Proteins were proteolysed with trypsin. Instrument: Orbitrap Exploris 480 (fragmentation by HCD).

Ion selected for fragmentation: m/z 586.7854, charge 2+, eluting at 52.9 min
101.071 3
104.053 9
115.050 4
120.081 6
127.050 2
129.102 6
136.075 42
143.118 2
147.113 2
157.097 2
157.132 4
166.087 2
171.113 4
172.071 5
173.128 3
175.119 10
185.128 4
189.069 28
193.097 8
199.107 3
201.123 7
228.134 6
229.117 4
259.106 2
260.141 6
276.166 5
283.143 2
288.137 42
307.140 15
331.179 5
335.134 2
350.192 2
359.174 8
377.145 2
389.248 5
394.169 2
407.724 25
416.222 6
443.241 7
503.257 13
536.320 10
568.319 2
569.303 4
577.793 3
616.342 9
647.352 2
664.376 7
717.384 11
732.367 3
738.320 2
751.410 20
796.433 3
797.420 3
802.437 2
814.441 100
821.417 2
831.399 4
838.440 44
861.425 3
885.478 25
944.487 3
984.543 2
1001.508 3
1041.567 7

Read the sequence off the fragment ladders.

The precursor, m/z 586.7854 with charge state 2+, has neutral mass 1171.556 Da.

Starting from water plus a proton (19.018), the y series reads from the C-terminus:
y1 175.119: +156.101 = R
y2 276.166: +101.047 = T
y3 389.248: +113.082 = L/I
y4 536.320: +147.072 = F
y5 664.376: +128.056 = Q
y6 751.410: +87.034 = S
y7 838.440: +87.030 = S
y8 1001.508: +163.068 = Y
Subtracting the last y ion from MH+: 171.06 = a gap that could be G + N

Reading from the N-terminal end, the b series starts at a proton (1.007):
b(n) 115.050: +114.043 = tentatively N, or G + G
b(n) 172.071: +57.021 = G
b(n) 335.134: +163.063 = Y

These steps get as far as (114.043 Da)GYSSQFLTR, leaving the gaps open. L = Leu or Ile.

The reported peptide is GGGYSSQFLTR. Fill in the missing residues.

114.043 Da is GG, whose residues add up to 114.043.
The peptide's calculated mass is 1171.562 Da.

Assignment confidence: confident, 99%
Explained peaks: y7 = 838.440, imm(Y) = 136.075, y6 = 751.410, a4 = 307.140, y1 = 175.119, y4 = 536.320, y5 = 664.376, imm(F) = 120.081, y3 = 389.248, y2 = 276.166, b3 = 172.071, b2 = 115.050, imm(Q) = 101.071, y8 = 1001.508, b4 = 335.134, y7-17 = 821.417, y5-17 = 647.352
Probably co-isolated: MGVAPTISGPSR (2+, m/z 586.81): b2 = 189.069, b3 = 288.137, b4 = 359.174, y4 = 416.222, y5 = 503.257, y6 = 616.342, y7 = 717.384, y8 = 814.441, y9 = 885.478, y10 = 984.543, y11 = 1041.567